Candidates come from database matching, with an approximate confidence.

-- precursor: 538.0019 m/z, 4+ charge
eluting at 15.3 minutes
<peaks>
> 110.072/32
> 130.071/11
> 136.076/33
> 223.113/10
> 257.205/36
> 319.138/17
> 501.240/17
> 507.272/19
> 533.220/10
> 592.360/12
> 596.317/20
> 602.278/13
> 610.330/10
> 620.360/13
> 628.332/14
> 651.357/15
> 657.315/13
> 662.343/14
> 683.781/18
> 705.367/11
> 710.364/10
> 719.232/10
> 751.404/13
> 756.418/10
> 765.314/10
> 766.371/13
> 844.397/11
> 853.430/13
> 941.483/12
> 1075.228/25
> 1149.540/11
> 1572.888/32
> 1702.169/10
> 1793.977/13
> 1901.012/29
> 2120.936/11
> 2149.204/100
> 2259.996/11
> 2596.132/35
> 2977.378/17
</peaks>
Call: [Acetyl]-AHKQIYYSDKYFDEHY (prob. 0.90)
Modified residues: acetylation on the N-terminus
Monoisotopic mass: 2147.9589 Da
Share of listed intensity explained: 21%
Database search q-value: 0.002
Neutral mass: 2147.978 Da
Stretches of unproven order: A1-Q4, Y7-E14, H15-Y16
Peak labels: 110.072 [Imm-H], 136.076 [Imm-Y], 319.138 [y2], 507.272 [b4], 592.360 [a5], 620.360 [b5], 683.781 [y10^2], 765.314 [y11^2]

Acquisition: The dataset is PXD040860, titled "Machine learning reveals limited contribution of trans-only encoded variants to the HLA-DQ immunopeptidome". This sample is of Homo sapiens origin. Sample conditions: run type: fraction series; material: HLA-homozygous B lymphoblastoid cells; medium: RPMI with 15% fetal bovine serum and sodium pyruvate; extract: HLA-DQ-bound peptides (SPVL3 antibody affinity eluate); fraction: RP-HPLC fraction 21. No protease digestion was performed before the peptides were measured. Measurements were performed with TripleTOF 5600 as the instrument.